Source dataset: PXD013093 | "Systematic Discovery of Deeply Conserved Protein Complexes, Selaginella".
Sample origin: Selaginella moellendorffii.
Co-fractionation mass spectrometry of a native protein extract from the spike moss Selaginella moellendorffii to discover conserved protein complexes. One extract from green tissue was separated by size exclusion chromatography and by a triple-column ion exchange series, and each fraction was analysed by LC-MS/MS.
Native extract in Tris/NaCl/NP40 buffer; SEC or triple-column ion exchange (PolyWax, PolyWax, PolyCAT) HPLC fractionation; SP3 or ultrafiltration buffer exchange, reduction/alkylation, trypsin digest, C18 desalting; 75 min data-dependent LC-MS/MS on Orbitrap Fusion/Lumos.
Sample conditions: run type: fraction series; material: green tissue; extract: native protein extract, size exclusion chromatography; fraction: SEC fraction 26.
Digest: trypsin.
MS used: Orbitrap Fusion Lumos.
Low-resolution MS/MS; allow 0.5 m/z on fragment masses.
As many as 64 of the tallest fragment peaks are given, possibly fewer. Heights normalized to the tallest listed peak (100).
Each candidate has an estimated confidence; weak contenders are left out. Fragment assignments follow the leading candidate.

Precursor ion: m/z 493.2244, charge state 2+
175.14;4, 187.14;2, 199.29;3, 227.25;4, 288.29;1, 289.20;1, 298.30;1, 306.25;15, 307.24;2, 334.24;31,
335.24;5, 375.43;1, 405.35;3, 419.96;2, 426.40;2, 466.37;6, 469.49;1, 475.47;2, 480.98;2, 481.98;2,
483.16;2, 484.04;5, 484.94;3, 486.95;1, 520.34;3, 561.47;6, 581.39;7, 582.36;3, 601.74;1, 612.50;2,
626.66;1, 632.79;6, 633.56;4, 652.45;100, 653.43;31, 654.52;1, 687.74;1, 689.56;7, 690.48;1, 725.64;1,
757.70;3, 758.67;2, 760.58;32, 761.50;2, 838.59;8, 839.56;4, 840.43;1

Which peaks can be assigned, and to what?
[(466.37, "y_4"), (581.39, "y_5"), (652.45, "y_6"), (838.59, "y_7"), (419.96, "y_7^2"), (334.24, "b_2"), (405.35, "b_3"), (520.34, "b_4"), (306.25, "a_2"), (582.36, "y_5+i"), (653.43, "y_6+i")]

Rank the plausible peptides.
FWADFGDK
Conf.: secure, 99%

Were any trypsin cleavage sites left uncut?
None were missed.